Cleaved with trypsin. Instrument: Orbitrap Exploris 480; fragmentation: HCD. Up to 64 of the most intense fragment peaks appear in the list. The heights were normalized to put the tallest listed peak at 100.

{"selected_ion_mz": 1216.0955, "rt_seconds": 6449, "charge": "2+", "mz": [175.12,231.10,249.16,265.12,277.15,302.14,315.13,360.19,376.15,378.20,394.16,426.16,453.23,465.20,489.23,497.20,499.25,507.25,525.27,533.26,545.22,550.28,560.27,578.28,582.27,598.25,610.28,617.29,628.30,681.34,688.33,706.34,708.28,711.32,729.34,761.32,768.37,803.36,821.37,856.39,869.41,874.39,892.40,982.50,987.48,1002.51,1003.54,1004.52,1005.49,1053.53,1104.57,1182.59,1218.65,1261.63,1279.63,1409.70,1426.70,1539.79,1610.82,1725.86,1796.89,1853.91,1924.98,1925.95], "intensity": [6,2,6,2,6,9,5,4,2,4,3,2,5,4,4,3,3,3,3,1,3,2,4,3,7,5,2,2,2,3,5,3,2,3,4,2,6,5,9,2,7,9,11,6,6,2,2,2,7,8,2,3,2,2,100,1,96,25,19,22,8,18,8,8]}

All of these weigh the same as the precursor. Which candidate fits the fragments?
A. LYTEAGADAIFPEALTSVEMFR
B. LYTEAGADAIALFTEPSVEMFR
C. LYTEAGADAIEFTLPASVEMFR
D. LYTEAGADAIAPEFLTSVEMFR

The peptide is LYTEAGADAIFPEALTSVEMFR (A). Counting the matched b and y ions gives 24 for A, 20 for B, 20 for C and 22 for D.

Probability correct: 99%
Interpreted peaks: 175.12 -> y1; 231.10 -> int TE; 249.16 -> a2; 265.12 -> int YT; 277.15 -> b2; 302.14 -> int TEA; 315.13 -> int AGAD; 360.19 -> b3-H2O; 376.15 -> int YTE-H2O; 378.20 -> b3; 394.16 -> int YTE; 453.23 -> y3; 465.20 -> int YTEA; 489.23 -> b4-H2O; 507.25 -> b4; 550.28 -> a5; 560.27 -> b5-H2O; 578.28 -> b5; 582.27 -> y4; 617.29 -> b6-H2O; 681.34 -> y5; 688.33 -> b7-H2O; 706.34 -> b7; 768.37 -> y6; 803.36 -> b8-H2O; 821.37 -> b8; 869.41 -> y7; 874.39 -> b9-H2O; 892.40 -> b9; 982.50 -> y8; 987.48 -> b10-H2O; 1005.49 -> b10; 1053.53 -> y9; 1182.59 -> y10; 1261.63 -> y11-H2O; 1279.63 -> y11; 1426.70 -> y12; 1539.79 -> y13; 1610.82 -> y14; 1725.86 -> y15; 1796.89 -> y16; 1853.91 -> y17